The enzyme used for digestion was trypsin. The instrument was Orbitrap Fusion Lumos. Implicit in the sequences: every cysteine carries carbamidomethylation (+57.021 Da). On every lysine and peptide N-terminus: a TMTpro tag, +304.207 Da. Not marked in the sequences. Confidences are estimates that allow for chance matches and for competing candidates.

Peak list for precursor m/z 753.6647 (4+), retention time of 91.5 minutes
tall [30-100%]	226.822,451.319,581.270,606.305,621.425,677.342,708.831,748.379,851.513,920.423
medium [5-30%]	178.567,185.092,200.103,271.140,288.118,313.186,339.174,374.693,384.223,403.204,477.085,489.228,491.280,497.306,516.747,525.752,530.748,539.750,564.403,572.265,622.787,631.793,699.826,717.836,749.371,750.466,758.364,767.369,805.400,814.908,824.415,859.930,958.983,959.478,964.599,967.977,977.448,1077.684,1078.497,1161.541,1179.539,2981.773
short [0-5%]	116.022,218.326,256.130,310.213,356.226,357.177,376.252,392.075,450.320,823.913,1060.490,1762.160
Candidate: AN[Deamidated]DAAGDGTTTATVLAQAIITEGLK
Probability correct: 99%
Also possible: none close
Theoretical neutral mass: 3010.6320 Da
Error: -0.8 ppm
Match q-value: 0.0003
Precursor neutral mass: 3010.630 Da
Identified fragments: y3 at 621.425; y1 at 451.319; b4 at 677.342; y5 at 851.513; b5 at 748.379; b7 at 920.423; b3 at 606.305; y4 at 750.466; y6 at 964.599; y2 at 564.403; b6 at 805.400; b8 at 977.448; b9 at 1078.497; AQ internal at 200.103; y7 at 1077.684; LAQ internal at 313.186; LAQA internal at 384.223; TEG internal at 288.118; AQA internal at 271.140; b10-18 at 1161.541; b10 at 1179.539; b2 at 491.280; b9-18 at 1060.490; b1 at 376.252